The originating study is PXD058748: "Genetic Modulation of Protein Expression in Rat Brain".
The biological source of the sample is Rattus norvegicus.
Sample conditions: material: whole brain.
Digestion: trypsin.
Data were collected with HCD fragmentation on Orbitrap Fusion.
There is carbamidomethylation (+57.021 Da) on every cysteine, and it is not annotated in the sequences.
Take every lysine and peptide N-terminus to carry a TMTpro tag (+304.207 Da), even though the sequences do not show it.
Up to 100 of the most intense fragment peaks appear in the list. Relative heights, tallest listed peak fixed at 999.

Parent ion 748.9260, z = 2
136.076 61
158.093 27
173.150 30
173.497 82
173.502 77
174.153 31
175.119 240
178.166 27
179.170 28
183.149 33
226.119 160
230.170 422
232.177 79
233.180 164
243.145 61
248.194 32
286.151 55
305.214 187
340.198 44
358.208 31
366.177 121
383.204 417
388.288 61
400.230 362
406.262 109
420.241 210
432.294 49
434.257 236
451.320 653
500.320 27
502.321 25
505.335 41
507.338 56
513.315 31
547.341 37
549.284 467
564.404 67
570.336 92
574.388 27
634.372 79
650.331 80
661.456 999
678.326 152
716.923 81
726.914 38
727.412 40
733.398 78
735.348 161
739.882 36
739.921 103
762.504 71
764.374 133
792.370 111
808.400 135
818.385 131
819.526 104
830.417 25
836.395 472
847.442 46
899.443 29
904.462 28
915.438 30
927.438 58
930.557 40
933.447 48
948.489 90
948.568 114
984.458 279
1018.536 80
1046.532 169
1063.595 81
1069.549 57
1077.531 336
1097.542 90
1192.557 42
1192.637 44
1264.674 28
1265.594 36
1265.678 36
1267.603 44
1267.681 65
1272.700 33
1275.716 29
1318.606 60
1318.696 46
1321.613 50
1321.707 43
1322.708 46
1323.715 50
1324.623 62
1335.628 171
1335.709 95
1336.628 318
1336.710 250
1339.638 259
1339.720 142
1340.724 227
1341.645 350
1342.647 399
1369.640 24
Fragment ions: {"451.320": "y1", "564.404": "y2", "661.456": "y3", "762.504": "y4", "819.526": "y5", "948.568": "y6", "1063.595": "y7", "434.257": "b1", "549.284": "b2", "678.326": "b3", "735.348": "b4", "836.395": "b5", "933.447": "b6", "1046.532": "b7", "930.557": "y6-H2O", "818.385": "b5-H2O", "915.438": "b6-H2O", "406.262": "a1", "650.331": "a3", "808.400": "a5", "1018.536": "a7", "739.921": "parent-H2O++", "305.214": "tag ion"}
Peptide call: EDEGTPIK, probability 99%
Modifications: only the fixed ones | Calculated monoisotopic mass: 1495.8379 Da | Precursor mass error: -0.3 ppm | Source protein: Sodium channel protein type 2 subunit alpha (Scn2a, P04775) | Residues: 1939-1946 | Precursor neutral mass: 1495.837 Da | Stretches of unproven order: none
Probably co-isolated: DETNYGIPQR/2 at m/z 748.89, with y1 175.119, y3 400.230, y4 513.315, y5 570.336, y6 733.398, b4 764.374, y7 847.442, b5 927.438, y8 948.489, b6 984.458, y9 1077.531, b7 1097.542